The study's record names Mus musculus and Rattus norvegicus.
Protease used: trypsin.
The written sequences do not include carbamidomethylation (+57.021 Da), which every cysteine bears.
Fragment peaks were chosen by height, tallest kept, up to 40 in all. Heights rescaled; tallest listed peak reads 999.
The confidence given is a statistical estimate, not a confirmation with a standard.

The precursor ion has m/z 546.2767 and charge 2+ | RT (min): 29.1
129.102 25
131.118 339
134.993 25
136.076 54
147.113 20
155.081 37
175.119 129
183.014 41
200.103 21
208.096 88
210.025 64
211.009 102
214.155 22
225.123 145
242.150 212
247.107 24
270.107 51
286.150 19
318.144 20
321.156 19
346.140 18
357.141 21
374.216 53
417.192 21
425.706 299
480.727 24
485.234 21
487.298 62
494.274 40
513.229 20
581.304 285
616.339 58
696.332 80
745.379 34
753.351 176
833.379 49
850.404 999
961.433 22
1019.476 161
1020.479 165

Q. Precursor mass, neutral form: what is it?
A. Neutral mass: 1090.539 Da; formula: (m/z − 1.00728) × 2.

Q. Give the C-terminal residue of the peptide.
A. Arginine, R.

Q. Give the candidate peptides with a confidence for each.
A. LQPGDSGVYR
Match confidence: 99%
Other candidates: none close

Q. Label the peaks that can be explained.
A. 136.076 [Imm-Y], 155.081 [int PG], 175.119 [y1], 214.155 [a2], 225.123 [b2-NH3], 242.150 [b2], 270.107 [int PGD], 321.156 [y2-NH3], 357.141 [int PGDS], 417.192 [y8-NH3++], 425.706 [y8++], 480.727 [y9-H2O++], 494.274 [y4], 513.229 [int PGDSGV], 581.304 [y5], 696.332 [y6], 753.351 [y7], 833.379 [y8-NH3], 850.404 [y8], 961.433 [y9-NH3]

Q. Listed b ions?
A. b2.

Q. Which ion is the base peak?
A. The m/z 850.404 peak is y8, meaning the last 8 residues (PGDSGVYR), charge 1+.

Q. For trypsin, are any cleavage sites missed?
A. No site was missed.

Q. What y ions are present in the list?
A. y1, y4, y5, y6, y7 and y8.